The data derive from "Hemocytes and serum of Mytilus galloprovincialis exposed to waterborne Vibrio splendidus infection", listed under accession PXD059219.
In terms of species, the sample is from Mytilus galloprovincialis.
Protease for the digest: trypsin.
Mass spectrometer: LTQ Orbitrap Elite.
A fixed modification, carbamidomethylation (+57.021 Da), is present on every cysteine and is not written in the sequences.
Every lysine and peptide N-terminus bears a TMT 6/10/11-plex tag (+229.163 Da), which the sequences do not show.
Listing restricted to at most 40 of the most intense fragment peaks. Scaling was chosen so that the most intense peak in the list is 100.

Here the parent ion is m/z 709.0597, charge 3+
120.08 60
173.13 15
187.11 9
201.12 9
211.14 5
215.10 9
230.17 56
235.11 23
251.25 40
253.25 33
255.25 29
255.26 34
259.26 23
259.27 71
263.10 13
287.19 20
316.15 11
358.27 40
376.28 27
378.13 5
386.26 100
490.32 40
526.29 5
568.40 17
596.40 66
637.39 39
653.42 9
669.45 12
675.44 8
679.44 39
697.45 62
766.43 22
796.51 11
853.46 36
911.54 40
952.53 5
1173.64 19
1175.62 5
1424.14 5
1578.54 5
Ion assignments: imm F 120.08, internal TV-CO 173.13, internal VS 187.11, internal TV 201.12, internal PL 211.14, internal VD 215.10, whole tag 230.17, internal DF-CO 235.11, internal DF 263.10, b1 287.19, internal TVD 316.15, a2 358.27, y1 376.28, internal DFD 378.13, b2 386.26, y2 490.32, internal PLTVD 526.29, a4 568.40, b4 596.40, y3 637.39, a5 669.45, b5-H2O 679.44, b5 697.45, y4 766.43, b6 796.51, y5 853.46, b7 911.54, y6 952.53, b9 1173.64
Peptide: GVPLTVDFDVSEFNK (high, 99%)
Modifications: only the fixed ones | Formula: C92[13C]8H155N19[15N]2O29 | Monoisotopic mass: 2124.1509 Da | Explained intensity: 76% | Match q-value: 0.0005 | Order not shown by the fragments: P3-L4, F8-D9